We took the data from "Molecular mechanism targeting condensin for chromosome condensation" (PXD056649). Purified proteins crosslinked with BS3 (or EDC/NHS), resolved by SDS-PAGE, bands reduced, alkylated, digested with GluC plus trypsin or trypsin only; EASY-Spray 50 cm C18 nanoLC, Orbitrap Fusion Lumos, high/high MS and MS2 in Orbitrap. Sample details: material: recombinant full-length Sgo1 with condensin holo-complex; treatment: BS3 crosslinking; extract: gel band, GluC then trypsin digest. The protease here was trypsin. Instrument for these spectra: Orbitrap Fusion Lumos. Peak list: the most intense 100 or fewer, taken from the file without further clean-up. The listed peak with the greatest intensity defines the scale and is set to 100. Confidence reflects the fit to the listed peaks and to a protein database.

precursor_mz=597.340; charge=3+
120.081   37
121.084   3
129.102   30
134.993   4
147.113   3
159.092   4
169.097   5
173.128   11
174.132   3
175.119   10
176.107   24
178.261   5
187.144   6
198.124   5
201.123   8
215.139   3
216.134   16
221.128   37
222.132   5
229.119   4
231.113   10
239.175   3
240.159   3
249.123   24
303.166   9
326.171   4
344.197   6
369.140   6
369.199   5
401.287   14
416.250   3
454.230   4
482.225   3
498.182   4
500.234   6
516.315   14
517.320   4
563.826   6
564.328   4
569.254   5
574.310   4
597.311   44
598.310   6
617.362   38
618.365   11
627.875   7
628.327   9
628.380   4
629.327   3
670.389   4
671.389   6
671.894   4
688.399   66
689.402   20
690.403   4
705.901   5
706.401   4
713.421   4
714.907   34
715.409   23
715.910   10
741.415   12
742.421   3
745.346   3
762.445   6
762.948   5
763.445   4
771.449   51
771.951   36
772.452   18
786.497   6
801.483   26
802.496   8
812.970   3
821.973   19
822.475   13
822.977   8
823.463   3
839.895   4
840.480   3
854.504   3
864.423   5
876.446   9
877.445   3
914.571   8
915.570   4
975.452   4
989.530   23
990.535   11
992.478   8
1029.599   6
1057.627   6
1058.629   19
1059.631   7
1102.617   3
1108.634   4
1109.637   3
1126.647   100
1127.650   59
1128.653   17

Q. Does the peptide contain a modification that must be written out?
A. No, there is none to report.

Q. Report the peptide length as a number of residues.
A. Peptide length = 16 residues.

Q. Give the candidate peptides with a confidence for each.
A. FTISSKPDILATDLIR
How sure: very strong
Competing matches: nothing close

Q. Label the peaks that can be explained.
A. 120.081 = immonium F, 121.084 = immonium F 13C, 173.128 = internal IS-CO, 174.132 = internal IS-CO 13C, 175.119 = y1, 187.144 = internal TI-CO, 198.124 = internal SK-H2O, 201.123 = internal IS, 215.139 = internal TI, 216.134 = internal SK, 221.128 = a2, 222.132 = a2 13C, 229.119 = internal DI, 231.113 = b2-H2O, 249.123 = b2, 303.166 = internal SSK, 326.171 = internal PDI, 344.197 = b3-H2O, 401.287 = y3, 416.250 = internal ISSK, 516.315 = y4, 517.320 = y4 13C, 563.826 = y10²⁺, 564.328 = y10²⁺ 13C, 617.362 = y5, 618.365 = y5 13C, 627.875 = y11²⁺, 628.380 = y11²⁺ 13C, 670.389 = y6-H2O, 671.389 = y12²⁺, 671.894 = y12²⁺ 13C, 688.399 = y6, 689.402 = y6 13C, 690.403 = y6 13C2, 705.901 = y13-H2O²⁺, 706.401 = y13-H2O²⁺ 13C, 714.907 = y13²⁺, 715.409 = y13²⁺ 13C, 715.910 = y13²⁺ 13C2, 762.445 = y14-H2O²⁺, 762.948 = y14-H2O²⁺ 13C, 763.445 = y14-H2O²⁺ 13C2, 771.449 = y14²⁺, 771.951 = y14²⁺ 13C, 772.452 = y14²⁺ 13C2, 801.483 = y7, 812.970 = y15-H2O²⁺, 821.973 = y15²⁺, 822.475 = y15²⁺ 13C, 822.977 = y15²⁺ 13C2, 876.446 = b8, 877.445 = b8 13C, 914.571 = y8, 915.570 = y8 13C, 989.530 = b9, 990.535 = b9 13C, 1029.599 = y9, 1102.617 = b10, 1108.634 = y10-H2O, 1109.637 = y10-H2O 13C, 1126.647 = y10, 1127.650 = y10 13C, 1128.653 = y10 13C2

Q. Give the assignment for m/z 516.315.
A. The peak at m/z 516.315 comes from y4, that is, the last 4 residues (DLIR), charge 1+.

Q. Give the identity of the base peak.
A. The peak at m/z 1126.647 is assigned to y10, which represents the last 10 residues (PDILATDLIR), charge 1+.